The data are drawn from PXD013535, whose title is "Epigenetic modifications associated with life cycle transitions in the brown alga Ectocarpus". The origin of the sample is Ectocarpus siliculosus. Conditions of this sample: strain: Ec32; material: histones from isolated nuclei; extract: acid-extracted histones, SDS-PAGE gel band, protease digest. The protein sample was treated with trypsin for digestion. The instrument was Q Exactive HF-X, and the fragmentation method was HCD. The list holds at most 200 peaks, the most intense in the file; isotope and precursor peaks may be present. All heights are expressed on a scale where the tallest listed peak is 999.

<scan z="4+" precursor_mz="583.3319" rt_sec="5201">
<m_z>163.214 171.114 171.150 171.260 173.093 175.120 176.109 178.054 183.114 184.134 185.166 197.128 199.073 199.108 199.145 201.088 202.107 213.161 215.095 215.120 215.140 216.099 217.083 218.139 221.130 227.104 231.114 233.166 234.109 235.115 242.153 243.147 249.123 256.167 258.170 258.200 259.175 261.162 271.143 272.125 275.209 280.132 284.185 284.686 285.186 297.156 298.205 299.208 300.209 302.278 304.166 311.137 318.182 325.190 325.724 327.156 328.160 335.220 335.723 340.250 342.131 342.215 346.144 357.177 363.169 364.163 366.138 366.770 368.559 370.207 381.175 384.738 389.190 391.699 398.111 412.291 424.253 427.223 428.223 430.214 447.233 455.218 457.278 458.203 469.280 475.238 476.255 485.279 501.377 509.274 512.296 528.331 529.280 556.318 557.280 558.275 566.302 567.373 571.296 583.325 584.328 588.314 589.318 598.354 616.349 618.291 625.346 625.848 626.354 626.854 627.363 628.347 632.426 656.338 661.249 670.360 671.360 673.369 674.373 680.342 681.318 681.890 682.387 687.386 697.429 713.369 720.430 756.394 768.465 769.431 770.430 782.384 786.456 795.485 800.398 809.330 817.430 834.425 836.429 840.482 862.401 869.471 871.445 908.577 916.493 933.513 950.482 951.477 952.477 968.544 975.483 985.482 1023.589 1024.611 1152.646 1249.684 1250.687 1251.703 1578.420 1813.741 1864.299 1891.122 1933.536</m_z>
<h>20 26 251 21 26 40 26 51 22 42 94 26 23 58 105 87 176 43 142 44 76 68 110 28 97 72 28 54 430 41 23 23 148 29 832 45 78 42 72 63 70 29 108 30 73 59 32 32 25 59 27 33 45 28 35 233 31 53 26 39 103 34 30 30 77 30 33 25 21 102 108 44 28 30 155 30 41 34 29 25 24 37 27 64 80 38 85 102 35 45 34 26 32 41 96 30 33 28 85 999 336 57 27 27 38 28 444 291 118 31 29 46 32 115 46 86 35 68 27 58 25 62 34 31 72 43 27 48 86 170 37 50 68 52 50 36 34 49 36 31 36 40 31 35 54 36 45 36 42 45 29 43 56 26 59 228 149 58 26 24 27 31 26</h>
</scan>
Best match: VLKAN[Deamidated]GLAAEIPEDLYMLIKK, strong
Bond coverage: 13 of 20
Peak annotations: [(185.17, "a2"), (213.16, "b2"), (242.15, "GLA internal"), (256.17, "LAA internal"), (272.13, "AAE internal"), (275.21, "y2"), (342.13, "PED internal"), (357.18, "AN[Deamidated]GL internal"), (384.74, "b8^2+"), (412.29, "b4"), (455.22, "IPED internal"), (476.26, "b10-NH3^2+"), (501.38, "y4"), (512.30, "y8^2+"), (616.35, "y10-H2O^2+"), (625.35, "y10^2+"), (625.85, "y10^2+ isotope"), (626.35, "y10^2+ 2nd isotope"), (626.85, "y10^2+ 3rd isotope"), (632.43, "y5"), (673.37, "y11-NH3^2+"), (681.89, "y11^2+"), (682.39, "y11^2+ isotope"), (697.43, "b7"), (768.47, "b8"), (795.49, "y6"), (908.58, "y7"), (968.54, "b10"), (1023.59, "y8"), (1152.65, "y9"), (1249.68, "y10"), (1250.69, "y10 isotope")]